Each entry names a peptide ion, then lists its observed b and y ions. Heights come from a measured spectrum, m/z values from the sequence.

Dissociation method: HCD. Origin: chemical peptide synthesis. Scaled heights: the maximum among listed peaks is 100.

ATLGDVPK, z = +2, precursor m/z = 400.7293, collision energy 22
147.113 1 y1
173.092 38 b2
244.166 20 y2
314.687 18 y6++
343.234 4 y3
365.211 14 y7++
458.261 3 y4
515.282 56 y5
628.366 100 y6
729.414 8 y7

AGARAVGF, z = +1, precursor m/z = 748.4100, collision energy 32
129.066 7 b2
200.103 14 b3
223.108 11 y2
356.204 100 b4
427.241 25 b5
526.310 18 b6
549.314 10 y5
583.331 24 b7

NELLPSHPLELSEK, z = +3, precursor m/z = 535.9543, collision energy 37
147.113 18 y1
244.093 47 b2
276.155 7 y2
357.177 27 b3
363.187 16 y3
408.229 15 y7++
476.271 16 y4
476.759 36 y8++
520.275 9 y9++
568.801 59 y10++
605.314 13 y5
625.343 14 y11++
718.398 10 y6
746.406 2 y13++
815.451 100 y7
952.510 8 y8
1039.542 9 y9
1136.595 13 y10

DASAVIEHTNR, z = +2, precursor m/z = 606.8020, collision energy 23
175.119 4 y1
187.071 6 b2
274.103 10 b3
289.162 4 y2
345.140 35 b4
385.201 5 y6++
390.210 11 y3
434.735 14 y7++
444.209 47 b5
470.254 21 y8++
513.770 45 y9++
527.268 31 y4
549.289 21 y10++
557.293 12 b6
656.311 53 y5
686.336 8 b7
769.395 100 y6
823.394 7 b8
868.464 37 y7
924.442 4 b9
939.501 14 y8
1026.533 9 y9
1038.485 3 b10

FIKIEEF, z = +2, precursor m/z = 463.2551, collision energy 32
166.086 100 y1
261.160 10 b2
295.129 6 y2
502.339 11 b4
631.381 10 b5
665.350 55 y5
760.424 11 b6
778.435 14 y6

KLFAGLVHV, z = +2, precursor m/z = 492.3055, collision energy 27
118.086 2 y1
242.186 18 b2
255.145 59 y2
354.214 11 y3
371.716 2 y7++
389.255 6 b3
433.766 53 b8++
460.292 8 b4
467.298 3 y4
517.313 2 b5
524.319 18 y5
595.356 27 y6
630.397 7 b6
729.466 53 b7
742.425 100 y7
855.509 54 y8
866.525 4 b8

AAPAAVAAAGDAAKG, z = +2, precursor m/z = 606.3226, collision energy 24
143.081 2 b2
204.134 3 y2
240.134 6 b3
311.171 4 b4
346.208 1 y4
382.208 8 b5
481.277 9 b6
518.257 6 y6
535.285 100 y13++
552.314 6 b7
570.804 1 y14++
589.294 5 y7
623.351 3 b8
660.331 7 y8
694.388 2 b9
731.368 12 y9
830.437 7 y10
866.437 1 b11
901.474 5 y11
972.511 2 y12
1069.564 2 y13

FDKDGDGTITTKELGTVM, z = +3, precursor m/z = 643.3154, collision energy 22
150.058 68 y1
249.127 26 y2
263.103 14 b2
407.196 4 y4
418.675 5 b8++
475.217 7 b9++
490.260 6 y9++
520.280 3 y5
525.741 12 b10++
563.246 11 b5
704.833 6 b13++
761.375 28 b14++
777.417 6 y7
789.886 12 b15++
833.422 3 y16++
836.342 17 b8
840.410 94 b16++
878.465 10 y8
889.944 100 b17++
890.935 13 y17++
949.426 13 b9
979.513 19 y9
1050.474 4 b10

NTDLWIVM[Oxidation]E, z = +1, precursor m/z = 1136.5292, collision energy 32
216.098 56 b2
295.096 63 y2
331.125 82 b3
394.164 41 y3
444.209 100 b4
630.288 91 b5
743.372 44 b6
842.441 13 b7

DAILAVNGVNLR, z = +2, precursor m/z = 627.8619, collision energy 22
175.119 4 y1
187.071 12 b2
288.203 4 y2
300.155 82 b3
386.227 2 y7++
402.246 13 y3
413.239 39 b4
478.288 20 y9++
484.277 47 b5
501.314 6 y4
534.830 16 y10++
558.336 28 y5
583.345 23 b6
672.379 71 y6
697.388 4 b7
754.409 8 b8
771.447 77 y7
842.484 100 y8
853.478 4 b9
955.568 66 y9
967.521 1 b10
1068.652 2 y10
1080.605 2 b11

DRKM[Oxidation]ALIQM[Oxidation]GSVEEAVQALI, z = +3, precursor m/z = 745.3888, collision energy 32
132.102 6 y1
245.186 16 y2
272.135 2 b2
316.223 2 y3
444.282 1 y4
547.266 1 b4
588.797 1 b10++
618.303 2 b5
632.313 3 b11++
681.847 12 b12++
731.387 3 b6
746.368 21 b13++
810.890 55 b14++
844.471 6 b7
846.408 100 b15++
895.942 34 b16++
959.972 15 b17++
972.530 3 b8
995.490 13 b18++